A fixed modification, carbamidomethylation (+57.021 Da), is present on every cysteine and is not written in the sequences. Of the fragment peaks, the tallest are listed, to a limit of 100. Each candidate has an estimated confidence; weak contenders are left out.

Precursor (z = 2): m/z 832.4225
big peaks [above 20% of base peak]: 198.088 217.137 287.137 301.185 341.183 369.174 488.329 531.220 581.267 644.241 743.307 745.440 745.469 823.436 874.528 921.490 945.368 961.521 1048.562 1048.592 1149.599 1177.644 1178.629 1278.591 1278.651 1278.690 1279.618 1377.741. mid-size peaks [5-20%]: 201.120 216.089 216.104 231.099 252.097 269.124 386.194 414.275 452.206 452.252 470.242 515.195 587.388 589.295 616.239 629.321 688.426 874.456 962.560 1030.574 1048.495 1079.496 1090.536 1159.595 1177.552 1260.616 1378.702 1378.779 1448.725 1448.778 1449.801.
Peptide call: QSAVTESSEGTVSLLR (confidence 0.99)
Mods: none; Elemental formula: C68H118N20O28; Theoretical neutral mass: 1662.8424 Da; Precursor mass error: -7.2 ppm; Matched intensity: 34%; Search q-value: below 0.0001
Identified fragments: y10+ (1048.562), y12+ (1278.651), y9+ (961.521), y7+ (745.469), y13+ (1377.741), b3+ (287.137), p-H2O++ (823.436), b2-H2O+ (198.088), b4-NH3+ (369.174), y5+ (587.388), y11++ (589.295), b3-H2O+ (269.124), y11-H2O+ (1159.595), y14+ (1448.778), y6+ (688.426)

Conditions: The sample material stems from Homo sapiens. The protease used was trypsin. The instrument in this experiment was TripleTOF 5600.